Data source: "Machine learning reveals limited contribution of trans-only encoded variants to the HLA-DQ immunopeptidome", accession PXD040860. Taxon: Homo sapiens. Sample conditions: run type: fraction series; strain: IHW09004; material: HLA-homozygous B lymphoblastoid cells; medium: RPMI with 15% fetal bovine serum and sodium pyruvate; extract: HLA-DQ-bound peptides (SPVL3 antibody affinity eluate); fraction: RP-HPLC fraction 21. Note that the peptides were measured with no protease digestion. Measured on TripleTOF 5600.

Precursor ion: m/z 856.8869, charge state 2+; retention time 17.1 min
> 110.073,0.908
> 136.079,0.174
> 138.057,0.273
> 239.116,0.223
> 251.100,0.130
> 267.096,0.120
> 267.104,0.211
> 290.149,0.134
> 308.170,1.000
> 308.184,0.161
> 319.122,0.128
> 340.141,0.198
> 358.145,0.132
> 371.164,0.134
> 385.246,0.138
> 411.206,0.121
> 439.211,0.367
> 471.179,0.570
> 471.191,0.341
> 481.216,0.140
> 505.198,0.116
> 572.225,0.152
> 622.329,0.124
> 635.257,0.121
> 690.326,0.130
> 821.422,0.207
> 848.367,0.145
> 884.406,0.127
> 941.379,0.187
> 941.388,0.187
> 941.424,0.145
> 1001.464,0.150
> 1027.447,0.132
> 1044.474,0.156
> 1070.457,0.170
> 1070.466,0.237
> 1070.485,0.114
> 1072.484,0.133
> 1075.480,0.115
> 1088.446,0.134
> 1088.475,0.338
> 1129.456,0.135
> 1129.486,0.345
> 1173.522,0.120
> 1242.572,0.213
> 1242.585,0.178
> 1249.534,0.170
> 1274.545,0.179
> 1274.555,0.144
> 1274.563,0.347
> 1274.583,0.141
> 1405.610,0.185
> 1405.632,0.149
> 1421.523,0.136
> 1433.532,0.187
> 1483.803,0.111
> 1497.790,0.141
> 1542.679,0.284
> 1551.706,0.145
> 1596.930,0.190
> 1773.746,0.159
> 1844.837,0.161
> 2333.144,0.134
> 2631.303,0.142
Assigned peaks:
b3: 308.170
imm. H: 110.073
y4: 471.179
b4: 439.211
b9: 1129.486
y9: 1088.475
b10: 1242.572
int(AHM): 340.141
y8: 941.388
y11: 1405.610
y10: 1274.545
y9-18: 1070.457
p-17^2: 848.367
b11^2: 690.326
Top candidate: VAHMWFDNQIHEAD
Confidence in the match: 99%
Alternatives: none close
Elemental formula: C76H105N21O23S; Calculated mass: 1711.7413 Da; Precursor mass error: +10.5 ppm; Matched intensity: 38%; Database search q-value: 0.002; Order taken from the database: V1-H3, D7-Q9, E12-D14